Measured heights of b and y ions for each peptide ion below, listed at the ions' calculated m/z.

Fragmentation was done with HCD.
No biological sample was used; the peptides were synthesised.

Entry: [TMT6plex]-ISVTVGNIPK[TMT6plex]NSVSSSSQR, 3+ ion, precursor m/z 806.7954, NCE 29
175.119;25 [y1+]
303.178;3 [y2+]
343.254;45 [b1+]
390.210;3 [y3+]
430.286;22 [b2+]
477.242;3 [y4+]
529.355;22 [b3+]
564.274;6 [y5+]
630.402;30 [b4+]
651.306;14 [y6+]
703.383;100 [y11++]
729.471;20 [b5+]
734.469;16 [b10++]
750.374;7 [y7+]
759.925;13 [y12++]
786.492;25 [b6+]
791.490;11 [b11++]
816.947;7 [y13++]
835.006;9 [b12++]
837.406;13 [y8+]
845.458;27 [y14++]
884.540;14 [b13++]
894.992;13 [y15++]
900.535;67 [b7+]
928.056;7 [b14++]
945.516;30 [y16++]
951.449;18 [y9+]
971.572;5 [b15++]
995.050;13 [y17++]
1013.619;36 [b8+]
1015.088;4 [b16++]
1038.566;68 [y18++]
1058.604;4 [b17++]
1122.634;26 [b18++]
1308.707;5 [y10+]
1405.760;56 [y11+]
1518.844;2 [y12+]
1632.887;2 [y13+]
1689.908;5 [y14+]
1788.977;2 [y15+]
1890.024;2 [y16+]

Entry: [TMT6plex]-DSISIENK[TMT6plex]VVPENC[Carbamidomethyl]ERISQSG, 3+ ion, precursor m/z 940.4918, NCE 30
345.197;36 [b1+]
432.229;10 [b2+]
545.313;10 [b3+]
632.345;14 [b4+]
638.783;6 [y11++]
647.347;10 [y6+]
673.390;52 [b8++]
722.924;75 [b9++]
745.429;6 [b5+]
772.458;100 [b10++]
874.472;15 [b6+]
885.506;8 [b12++]
916.480;7 [y14++]
936.420;3 [y8+]
942.528;4 [b13++]
973.502;13 [y15++]
988.515;3 [b7+]
1038.023;6 [y16++]
1050.463;11 [y9+]
1087.064;3 [b15++]
1094.565;4 [y17++]
1138.081;10 [y18++]
1238.139;15 [y20++]
1276.559;68 [y11+]
1375.627;19 [y12+]
1474.695;6 [y13+]

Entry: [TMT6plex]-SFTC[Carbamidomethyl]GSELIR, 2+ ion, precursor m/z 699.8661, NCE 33
175.119;100 [y1+]
288.203;9 [y2+]
317.202;35 [b1+]
401.287;34 [y3+]
464.271;19 [b2+]
530.330;3 [y4+]
565.318;16 [b3+]
617.362;2 [y5+]
674.383;14 [y6+]
725.349;11 [b4+]
782.370;12 [b5+]
834.414;14 [y7+]
869.402;13 [b6+]
935.461;19 [y8+]
998.445;64 [b7+]
1082.530;18 [y9+]
1111.529;35 [b8+]
1224.613;18 [b9+]

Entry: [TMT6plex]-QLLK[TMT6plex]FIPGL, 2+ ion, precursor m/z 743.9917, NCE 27
286.176;12 [y3+]
358.229;2 [b1+]
399.260;1 [y4+]
471.331;3 [b4++]
544.865;11 [b5++]
584.397;1 [b3+]
601.407;100 [b6++]
649.934;1 [b7++]
678.444;4 [b8++]
903.586;1 [y6+]
1016.671;1 [y7+]
1088.723;2 [b5+]
1129.755;2 [y8+]
1201.807;6 [b6+]

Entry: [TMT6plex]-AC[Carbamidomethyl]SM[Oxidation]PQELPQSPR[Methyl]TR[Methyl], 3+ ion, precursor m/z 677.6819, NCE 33
189.135;22 [y1+]
279.180;7 [y4++]
290.182;5 [y2+]
301.207;14 [b1+]
322.696;7 [y5++]
435.251;67 [y7++]
461.238;10 [b2+]
491.793;84 [y8++]
548.270;13 [b3+]
557.352;8 [y4+]
644.384;7 [y5+]
668.870;39 [y11++]
695.305;100 [b4+]
772.442;6 [y6+]
865.919;8 [y14++]
869.495;53 [y7+]
920.417;4 [b6+]
921.956;3 [b14++]
982.579;5 [y8+]
1049.459;25 [b7+]
1162.543;10 [b8+]

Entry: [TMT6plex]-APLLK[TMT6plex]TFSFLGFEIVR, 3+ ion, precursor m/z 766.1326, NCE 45
175.119;96 [y1+]
274.187;8 [y2+]
301.207;100 [b1+]
387.271;36 [y3+]
398.260;20 [b2+]
491.347;16 [b5++]
511.344;39 [b3+]
516.314;7 [y4+]
541.871;12 [b6++]
615.405;15 [b7++]
624.428;24 [b4+]
658.921;36 [b8++]
663.382;4 [y5+]
720.404;22 [y6+]
732.455;22 [b9++]
788.997;12 [b10++]
817.508;20 [b11++]
833.488;17 [y7+]
836.985;4 [y12++]
893.527;4 [y13++]
955.563;4 [b13++]
980.556;13 [y8+]
998.595;9 [y15++]
1067.588;26 [y9+]
1214.657;22 [y10+]
1315.704;32 [y11+]
1672.962;4 [y12+]

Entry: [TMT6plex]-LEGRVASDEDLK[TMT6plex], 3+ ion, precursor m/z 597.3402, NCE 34
343.213;27 [b4++]
343.254;22 [b1+]
376.276;59 [y1+]
392.748;2 [b5++]
428.266;5 [b6++]
471.782;6 [b7++]
472.297;34 [b2+]
489.360;100 [y2+]
529.296;100 [b8++]
593.817;11 [b9++]
604.387;33 [y3+]
651.330;88 [b10++]
659.862;23 [y10++]
685.419;1 [b4+]
707.872;6 [b11++]
724.383;8 [y11++]
733.429;53 [y4+]
848.456;14 [y5+]
935.488;19 [y6+]
1006.525;15 [y7+]
1057.584;10 [b8+]
1105.594;8 [y8+]
1186.627;2 [b9+]
1301.653;15 [b10+]
1414.738;2 [b11+]

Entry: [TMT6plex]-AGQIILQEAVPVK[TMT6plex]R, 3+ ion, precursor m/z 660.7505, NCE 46
175.119;52 [y1+]
301.207;18 [b1+]
358.229;16 [b2+]
364.753;9 [y4++]
449.805;6 [y6++]
486.287;100 [b3+]
532.377;3 [y2+]
599.371;73 [b4+]
631.445;3 [y3+]
712.456;47 [b5+]
728.498;22 [y4+]
825.540;13 [b6+]
827.566;3 [y5+]
898.604;10 [y6+]
953.598;4 [b7+]
1027.646;6 [y7+]
1082.641;4 [b8+]
1155.705;5 [y8+]
1268.789;6 [y9+]

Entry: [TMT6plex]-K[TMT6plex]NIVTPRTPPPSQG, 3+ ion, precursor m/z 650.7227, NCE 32
204.098;33 [y2+]
294.218;29 [b1++]
351.239;40 [b2++]
388.183;9 [y4+]
407.781;100 [b3++]
457.315;76 [b4++]
485.235;38 [y5+]
507.839;69 [b5++]
582.288;59 [y6+]
587.428;9 [b1+]
634.416;22 [b7++]
684.940;31 [b8++]
781.993;10 [b10++]
874.035;72 [b12++]
936.490;31 [y9+]
1014.671;7 [b5+]
1037.537;33 [y10+]
1136.606;21 [y11+]

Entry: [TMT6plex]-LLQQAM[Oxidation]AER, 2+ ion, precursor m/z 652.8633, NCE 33
175.119;100 [y1+]
304.162;8 [y2+]
343.254;78 [b1+]
375.199;16 [y3+]
456.338;36 [b2+]
522.234;1 [y4+]
584.397;21 [b3+]
593.271;4 [y5+]
712.456;13 [b4+]
721.330;3 [y6+]
783.493;14 [b5+]
849.388;4 [y7+]
930.528;4 [b6+]
962.472;7 [y8+]
1001.565;2 [b7+]
1130.608;4 [b8+]

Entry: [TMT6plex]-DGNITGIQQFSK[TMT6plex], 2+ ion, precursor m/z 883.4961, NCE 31
345.197;100 [b1+]
376.276;31 [y1+]
463.308;20 [y2+]
516.262;6 [b3+]
610.376;22 [y3+]
629.346;15 [b4+]
730.393;19 [b5+]
738.435;11 [y4+]
787.415;7 [b6+]
866.493;40 [y5+]
900.499;28 [b7+]
1028.557;8 [b8+]
1036.599;23 [y7+]
1137.646;29 [y8+]
1156.616;8 [b9+]
1303.684;11 [b10+]
1390.716;6 [b11+]
1421.795;89 [y11+]

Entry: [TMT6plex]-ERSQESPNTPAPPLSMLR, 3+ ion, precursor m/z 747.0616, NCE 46
175.119;100 [y1+]
258.161;16 [b2++]
288.203;19 [y2+]
301.677;6 [b3++]
310.183;6 [y5++]
358.710;18 [y6++]
359.213;41 [b1+]
365.706;12 [b4++]
407.236;19 [y7++]
419.243;11 [y3+]
430.227;47 [b5++]
473.743;32 [b6++]
506.276;42 [y4+]
515.314;16 [b2+]
522.270;15 [b7++]
579.291;63 [b8++]
602.346;29 [b3+]
619.360;32 [y5+]
629.815;14 [b9++]
678.341;5 [b10++]
713.860;8 [b11++]
716.412;90 [y6+]
730.405;11 [b4+]
813.465;78 [y7+]
859.447;30 [b5+]
867.455;5 [b14++]
884.502;24 [y8+]
946.479;17 [b6+]
981.555;52 [y9+]
1157.575;13 [b8+]

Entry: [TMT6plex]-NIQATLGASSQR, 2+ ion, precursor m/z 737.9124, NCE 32
175.119;50 [y1+]
303.178;8 [y2+]
344.213;100 [b1+]
390.210;7 [y3+]
457.297;64 [b2+]
477.242;11 [y4+]
548.279;7 [y5+]
585.356;55 [b3+]
605.300;29 [y6+]
656.393;33 [b4+]
718.384;18 [y7+]
757.441;33 [b5+]
819.432;28 [y8+]
870.525;22 [b6+]
890.469;37 [y9+]
927.546;16 [b7+]
998.583;20 [b8+]
1018.528;52 [y10+]
1085.615;11 [b9+]
1131.612;29 [y11+]
1172.647;4 [b10+]
1300.706;10 [b11+]